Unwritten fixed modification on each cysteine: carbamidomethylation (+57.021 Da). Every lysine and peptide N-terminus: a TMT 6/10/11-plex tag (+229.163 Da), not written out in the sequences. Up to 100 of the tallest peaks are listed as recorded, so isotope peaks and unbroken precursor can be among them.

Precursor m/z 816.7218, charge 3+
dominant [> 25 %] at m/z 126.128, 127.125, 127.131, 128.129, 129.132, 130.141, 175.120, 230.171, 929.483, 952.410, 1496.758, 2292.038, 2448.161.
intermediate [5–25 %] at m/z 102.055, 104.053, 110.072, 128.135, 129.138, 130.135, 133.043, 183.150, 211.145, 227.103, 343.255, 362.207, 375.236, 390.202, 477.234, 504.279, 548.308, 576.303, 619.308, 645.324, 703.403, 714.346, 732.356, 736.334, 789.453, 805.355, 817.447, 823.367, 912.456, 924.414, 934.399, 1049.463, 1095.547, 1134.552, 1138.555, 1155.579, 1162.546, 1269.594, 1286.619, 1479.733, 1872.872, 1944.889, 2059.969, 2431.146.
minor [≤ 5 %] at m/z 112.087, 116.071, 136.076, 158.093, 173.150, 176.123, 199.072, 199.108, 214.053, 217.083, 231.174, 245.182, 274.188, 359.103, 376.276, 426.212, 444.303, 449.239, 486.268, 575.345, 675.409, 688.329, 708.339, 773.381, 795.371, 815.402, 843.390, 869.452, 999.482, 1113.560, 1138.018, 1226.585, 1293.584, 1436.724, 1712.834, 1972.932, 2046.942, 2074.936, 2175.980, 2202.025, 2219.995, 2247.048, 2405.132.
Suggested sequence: CSVCSEPIMPEPGRDETVR
Confidence in the match: 99%
Modifications: only the fixed ones | Molecular formula: C97[13C]4H167N28[15N]O35S3 | Monoisotopic mass: 2447.1446 Da | Error: -0.4 ppm | Bonds covered: 15 of 18 | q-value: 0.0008 | Species: Homo sapiens | Neutral mass: 2447.144 Da | Order not shown by the fragments: P10-E11, P12-R14
Peak assignments: 175.120 (y1) | 274.188 (y2) | 375.236 (y3) | 504.279 (y4) | 619.308 (y5) | 929.483 (y8) | 1155.579 (y10) | 1286.619 (y11) | 1496.758 (y13) | 1712.834 (y15) | 1872.872 (y16) | 390.202 (b1) | 477.234 (b2) | 576.303 (b3) | 736.334 (b4) | 823.367 (b5) | 952.410 (b6) | 1049.463 (b7) | 1162.546 (b8) | 1293.584 (b9) | 1944.889 (b15) | 158.093 (y1-NH3) | 486.268 (y4-H2O) | 912.456 (y8-NH3) | 1138.555 (y10-NH3) | 1269.594 (y11-NH3) | 1479.733 (y13-NH3) | 805.355 (b5-H2O) | 934.399 (b6-H2O) | 362.207 (a1) | 449.239 (a2) | 548.308 (a3) | 708.339 (a4) | 795.371 (a5) | 924.414 (a6) | 1134.552 (a8) | 2448.161 (p) | 183.150 (internal-PI-CO) | 199.072 (internal-SE-H2O) | 199.108 (internal-EP-CO) | 211.145 (internal-PI) | 217.083 (internal-SE) | 227.103 (internal-EP) | 426.212 (internal-PGRD) | 102.055 (imm E) | 104.053 (imm M) | 112.087 (imm R-NH3) | 133.043 (imm C(cam)) | 230.171 (intact tag) | 126.128 (reporter ion) | 127.125 (reporter ion) | 127.131 (reporter ion) | 128.129 (reporter ion) | 128.135 (reporter ion) | 129.132 (reporter ion) | 129.138 (reporter ion) | 130.135 (reporter ion) | 130.141 (reporter ion) | 176.123 (y1 13C) | 231.174 (intact tag 13C)

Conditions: Source species: Homo sapiens. Digestion protease: trypsin. The mass spectrometer used for acquisition was Q Exactive HF-X. These are deconvoluted peaks, so an ion of higher charge, the precursor included, can appear at its 1+ m/z.